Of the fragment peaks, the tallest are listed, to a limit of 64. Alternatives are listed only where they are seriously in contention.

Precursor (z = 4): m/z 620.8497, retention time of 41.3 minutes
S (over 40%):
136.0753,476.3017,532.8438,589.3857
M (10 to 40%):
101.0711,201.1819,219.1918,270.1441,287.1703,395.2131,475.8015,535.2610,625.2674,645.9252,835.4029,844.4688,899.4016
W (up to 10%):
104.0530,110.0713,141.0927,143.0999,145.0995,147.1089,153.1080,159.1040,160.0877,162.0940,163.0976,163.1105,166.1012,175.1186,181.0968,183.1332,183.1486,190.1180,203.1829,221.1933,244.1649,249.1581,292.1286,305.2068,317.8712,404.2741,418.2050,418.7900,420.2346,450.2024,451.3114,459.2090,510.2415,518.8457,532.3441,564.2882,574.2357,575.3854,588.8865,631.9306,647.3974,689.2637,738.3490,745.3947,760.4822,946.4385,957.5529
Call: [+304.2054]-VK[+304.2054]DIILYQPIDDHM[+15.9949]R
ID confidence: very high
Mods: an iTRAQ 8-plex tag on the N-terminus, an iTRAQ 8-plex tag on K2 and oxidation on M14
Calculated mass: 2479.3718 Da
Precursor error: -0.9 ppm
Bond coverage: 11 of 14
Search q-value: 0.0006
Precursor neutral mass: 2479.370 Da
Order not fixed by the main ion series: Y7-Q8, P9-I10, H13-M14
Matched peaks: 101.07 is immonium Q; 104.05 is immonium M; 110.07 is immonium H; 136.08 is immonium Y; 175.12 is y1; 292.13 is internal YQ; 305.21 is whole tag; 395.21 is y3-CH4SO; 404.27 is b1; 418.21 is y7-CH4SO 2+; 418.79 is b2 2+; 450.20 is y7 2+; 459.21 is y3; 476.30 is b3 2+; 532.84 is b4 2+; 574.24 is y4; 589.39 is b5 2+; 625.27 is y5-CH4SO; 645.93 is b6 2+; 689.26 is y5; 738.35 is y6-CH4SO; 835.40 is y7-CH4SO; 899.40 is y7

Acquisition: Sample species: Trichinella pseudospiralis. Conditions of this sample: material: excretory-secretory products of muscle larvae; time: muscle larva stage; isolates mixed: USA, Australia, Russia (2 channels each). Proteins were proteolysed with trypsin. Mass spectrometer: Q Exactive.